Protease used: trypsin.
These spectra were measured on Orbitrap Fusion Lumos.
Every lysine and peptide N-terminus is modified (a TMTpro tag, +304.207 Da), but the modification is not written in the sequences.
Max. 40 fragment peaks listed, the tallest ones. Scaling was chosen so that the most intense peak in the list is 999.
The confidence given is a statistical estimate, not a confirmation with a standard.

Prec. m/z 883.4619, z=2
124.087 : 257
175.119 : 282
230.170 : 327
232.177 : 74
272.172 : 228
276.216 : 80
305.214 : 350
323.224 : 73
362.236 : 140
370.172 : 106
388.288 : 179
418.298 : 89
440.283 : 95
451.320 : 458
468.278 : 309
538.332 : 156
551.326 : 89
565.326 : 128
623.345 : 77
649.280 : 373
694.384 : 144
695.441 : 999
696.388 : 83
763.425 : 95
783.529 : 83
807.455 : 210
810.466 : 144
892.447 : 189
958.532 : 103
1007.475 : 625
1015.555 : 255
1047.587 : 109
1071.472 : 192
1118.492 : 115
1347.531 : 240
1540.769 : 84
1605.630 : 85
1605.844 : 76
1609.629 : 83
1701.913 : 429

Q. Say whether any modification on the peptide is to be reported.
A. Yes, the peptide is modified: oxidation on M6.

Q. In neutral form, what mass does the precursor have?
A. The m/z less the proton mass (1.00728), all multiplied by 2, is 1764.909 Da.

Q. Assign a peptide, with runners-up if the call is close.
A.
#1 GGFGAM(+15.99)DDPFK: confident, 98%

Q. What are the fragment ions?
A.
* 305.214 = intact tag
* 362.236 = b1
* 451.320 = y1
* 538.332 = a3
* 623.345 = b4
* 694.384 = b5
* 695.441 = y3
* 810.466 = y4
* 892.447 = b7-64
* 1007.475 = b8-64
* 1071.472 = b8

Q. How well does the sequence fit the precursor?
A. The calculated m/z comes out at 883.4574, for an error of +5.1 ppm.

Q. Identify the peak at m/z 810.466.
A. For m/z 810.466, the assignment is y4: the last 4 residues (DPFK), charge 1+.

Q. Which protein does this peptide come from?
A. Epidermal growth factor receptor substrate 15-like 1 (Eps15l1, Q60902), residues 590 to 600.

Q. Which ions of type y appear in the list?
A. y1, y3 and y4.